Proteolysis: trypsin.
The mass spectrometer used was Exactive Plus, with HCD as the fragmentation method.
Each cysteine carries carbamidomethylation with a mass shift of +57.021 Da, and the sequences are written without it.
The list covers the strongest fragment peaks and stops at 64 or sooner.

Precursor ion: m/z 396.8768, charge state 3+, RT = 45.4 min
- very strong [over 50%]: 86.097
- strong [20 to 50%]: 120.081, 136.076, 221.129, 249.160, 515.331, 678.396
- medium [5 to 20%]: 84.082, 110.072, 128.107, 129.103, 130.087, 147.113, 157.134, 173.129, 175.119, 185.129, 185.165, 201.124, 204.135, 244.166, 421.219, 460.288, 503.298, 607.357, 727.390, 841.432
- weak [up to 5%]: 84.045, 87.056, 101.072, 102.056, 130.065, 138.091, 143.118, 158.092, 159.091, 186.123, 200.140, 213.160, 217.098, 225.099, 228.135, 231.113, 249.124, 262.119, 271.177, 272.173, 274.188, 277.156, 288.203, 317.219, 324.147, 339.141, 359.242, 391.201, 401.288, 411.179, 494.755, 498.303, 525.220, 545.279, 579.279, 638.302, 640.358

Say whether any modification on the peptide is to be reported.
No, there is none to report.

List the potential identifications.
VTFNSHWLGK
Assignment confidence: high, 99%

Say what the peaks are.
84.082 imm K-17
86.097 imm L/I
87.056 imm N
110.072 imm H
120.081 imm F
129.103 y1-18
130.087 y1-17
147.113 y1
159.091 imm W
173.129 a2
186.123 y2-18
201.124 b2
204.135 y2
221.129 int TF-28
225.099 int SH
231.113 int TF-18
249.124 int TF
262.119 int FN
317.219 y3
324.147 int HW
339.141 int NSH
391.201 p-17^3+
411.179 int SHW
421.219 y7^2+
494.755 y8^2+
503.298 y4
525.220 int NSHW
545.279 y9^2+
640.358 y5
727.390 y6
841.432 y7
Probably co-isolated: LAFTIAR/2 at m/z 396.24, with y1 175.119, b2 185.129, y3 359.242, y4 460.288, y5 607.357, y6 678.396